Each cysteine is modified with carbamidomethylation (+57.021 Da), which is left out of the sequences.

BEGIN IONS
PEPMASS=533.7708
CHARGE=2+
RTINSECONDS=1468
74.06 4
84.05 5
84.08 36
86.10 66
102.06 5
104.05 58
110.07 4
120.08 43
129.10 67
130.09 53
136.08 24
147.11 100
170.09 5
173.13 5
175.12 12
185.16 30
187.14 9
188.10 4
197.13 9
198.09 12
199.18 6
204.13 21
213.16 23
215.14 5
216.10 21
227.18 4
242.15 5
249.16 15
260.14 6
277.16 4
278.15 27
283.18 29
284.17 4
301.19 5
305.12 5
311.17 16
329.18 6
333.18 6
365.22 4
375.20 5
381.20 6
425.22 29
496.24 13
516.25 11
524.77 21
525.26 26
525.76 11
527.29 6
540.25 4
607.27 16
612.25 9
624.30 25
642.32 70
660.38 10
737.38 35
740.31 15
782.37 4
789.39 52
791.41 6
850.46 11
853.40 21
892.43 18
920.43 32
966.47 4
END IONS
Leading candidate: QRIEDFMK [98%]
Error: -0.6 ppm; Bonds covered: 5 of 7; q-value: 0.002; Species: Psylliodes chrysocephalus; Observed mass: 1065.527 Da
Matched peaks: y1 = 147.11, y2 = 278.15, y3 = 425.22, y4 = 540.25, y6 = 782.37, b4 = 527.29, b5 = 642.32, b6 = 789.39, b7 = 920.43, y1-H2O = 129.10, y1-NH3 = 130.09, y2-H2O = 260.14, a7 = 892.43, parent-H2O^2+ = 524.77, parent-NH3^2+ = 525.26, immonium E-H2O = 84.05, immonium K-NH3 = 84.08, immonium L/I = 86.10, immonium E = 102.06, immonium M = 104.05, immonium F = 120.08
Looks chimeric with: GGTLIQYEGK (2+), giving y2 = 204.13, b3 = 216.10, b4 = 329.18, y3 = 333.18, y4 = 496.24, y5 = 624.30, y6 = 737.38, y7 = 850.46

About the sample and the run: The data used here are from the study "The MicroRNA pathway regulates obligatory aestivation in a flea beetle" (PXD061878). The biological source of the sample is Psylliodes chrysocephalus. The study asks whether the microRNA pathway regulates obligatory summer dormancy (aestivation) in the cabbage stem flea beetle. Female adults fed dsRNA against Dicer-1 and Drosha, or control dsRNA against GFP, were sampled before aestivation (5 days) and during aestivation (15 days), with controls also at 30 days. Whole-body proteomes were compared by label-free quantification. Sample details: material: whole body, adult females (pool of 4). Digestion protease: trypsin. MS2 spectra: HCD, acquired on Q Exactive.